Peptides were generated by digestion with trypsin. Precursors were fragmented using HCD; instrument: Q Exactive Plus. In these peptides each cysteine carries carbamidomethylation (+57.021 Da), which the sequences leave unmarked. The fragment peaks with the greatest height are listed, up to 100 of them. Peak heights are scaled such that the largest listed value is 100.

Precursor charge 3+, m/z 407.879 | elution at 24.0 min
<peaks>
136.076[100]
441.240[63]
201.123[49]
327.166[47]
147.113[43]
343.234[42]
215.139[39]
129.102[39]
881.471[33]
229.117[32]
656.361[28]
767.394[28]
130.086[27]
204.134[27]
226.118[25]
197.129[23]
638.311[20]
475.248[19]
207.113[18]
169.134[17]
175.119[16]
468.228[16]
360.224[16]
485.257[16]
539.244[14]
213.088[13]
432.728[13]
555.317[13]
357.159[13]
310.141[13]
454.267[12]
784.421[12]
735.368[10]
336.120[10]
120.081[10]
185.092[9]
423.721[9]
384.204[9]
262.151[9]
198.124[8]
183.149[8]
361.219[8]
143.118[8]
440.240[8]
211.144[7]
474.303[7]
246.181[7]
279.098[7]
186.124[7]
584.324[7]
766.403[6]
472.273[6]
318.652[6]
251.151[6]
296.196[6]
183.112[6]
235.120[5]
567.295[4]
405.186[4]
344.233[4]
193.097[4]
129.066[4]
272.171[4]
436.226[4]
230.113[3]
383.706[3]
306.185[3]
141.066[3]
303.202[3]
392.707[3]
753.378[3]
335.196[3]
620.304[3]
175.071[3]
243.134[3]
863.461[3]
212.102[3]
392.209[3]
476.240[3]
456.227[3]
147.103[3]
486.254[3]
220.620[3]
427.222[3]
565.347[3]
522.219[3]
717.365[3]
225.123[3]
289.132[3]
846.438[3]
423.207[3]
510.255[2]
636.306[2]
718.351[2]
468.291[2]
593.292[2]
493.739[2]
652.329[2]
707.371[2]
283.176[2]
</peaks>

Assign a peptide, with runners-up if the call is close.
KCPVVYDGVGK, probability 0.99

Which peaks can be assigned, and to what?
y(1)-H2O	129.10
y(1)-NH3	130.09
Y immonium	136.08
y(1)	147.11
y(2)-H2O	186.12
y(2)	204.13
b(4)^2	243.13
b(2)	289.13
internal-PVV	296.20
y(3)	303.20
internal-YDG	336.12
internal-CPV	357.16
y(4)	360.22
internal-CPVV	456.23
b(4)-NH3	468.23
y(5)	475.25
b(4)	485.26
b(5)-NH3	567.30
b(5)	584.32
y(6)-H2O	620.30
y(6)	638.31